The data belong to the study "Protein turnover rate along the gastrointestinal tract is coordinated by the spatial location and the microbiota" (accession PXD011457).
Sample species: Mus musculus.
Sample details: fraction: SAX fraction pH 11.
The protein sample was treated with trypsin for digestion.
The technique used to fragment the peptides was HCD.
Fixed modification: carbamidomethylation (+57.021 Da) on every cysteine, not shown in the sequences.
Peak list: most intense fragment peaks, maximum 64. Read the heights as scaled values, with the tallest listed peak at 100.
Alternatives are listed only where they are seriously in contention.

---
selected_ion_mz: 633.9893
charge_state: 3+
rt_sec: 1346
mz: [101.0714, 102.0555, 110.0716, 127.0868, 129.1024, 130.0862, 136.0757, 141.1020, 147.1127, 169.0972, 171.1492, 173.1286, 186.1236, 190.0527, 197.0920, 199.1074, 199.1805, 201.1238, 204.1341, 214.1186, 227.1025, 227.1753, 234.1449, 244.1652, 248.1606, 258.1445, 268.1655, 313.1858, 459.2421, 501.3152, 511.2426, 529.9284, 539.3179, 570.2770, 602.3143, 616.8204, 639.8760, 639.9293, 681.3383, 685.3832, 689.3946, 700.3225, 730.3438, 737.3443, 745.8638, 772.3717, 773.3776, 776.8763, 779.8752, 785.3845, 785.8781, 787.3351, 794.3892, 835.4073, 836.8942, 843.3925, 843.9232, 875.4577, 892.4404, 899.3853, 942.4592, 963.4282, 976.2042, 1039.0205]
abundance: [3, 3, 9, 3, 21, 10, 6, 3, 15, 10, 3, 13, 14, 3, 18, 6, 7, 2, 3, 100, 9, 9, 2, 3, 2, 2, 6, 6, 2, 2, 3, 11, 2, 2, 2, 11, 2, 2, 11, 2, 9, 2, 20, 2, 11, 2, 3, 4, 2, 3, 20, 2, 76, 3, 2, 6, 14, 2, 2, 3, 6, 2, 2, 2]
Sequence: VNVPEESRNGETSPRTK - 99%
Modified residues: none
Chemical formula: C77H130N26O30
Calculated mass: 1898.9446 Da
Precursor error: +0.8 ppm
Backbone bonds with an ion: 10 of 16
Protein match: Gamma-adducin (Add3, Q9QYB5)
Observed mass: 1898.946 Da
Order not fixed by the main ion series: V1-N2, S7-N9, G10-E11, T12-S13, P14-R15
Peak assignments: 102.0555 (imm E), 129.1024 (y1-H2O), 130.0862 (y1-NH3), 147.1127 (y1), 186.1236 (a2), 197.0920 (b2-NH3), 199.1074 (int PE-CO), 214.1186 (b2), 227.1025 (int PE), 248.1606 (y2), 313.1858 (b3), 501.3152 (y4), 529.9284 (y14^3), 616.8204 (y11^2), 681.3383 (y12^2), 689.3946 (y6), 700.3225 (b13^2), 737.3443 (b7-H2O), 745.8638 (y13^2), 785.3845 (y14-H2O^2), 785.8781 (y14-NH3^2), 794.3892 (y14^2), 835.4073 (y15-NH3^2), 843.9232 (y15^2), 875.4577 (y8)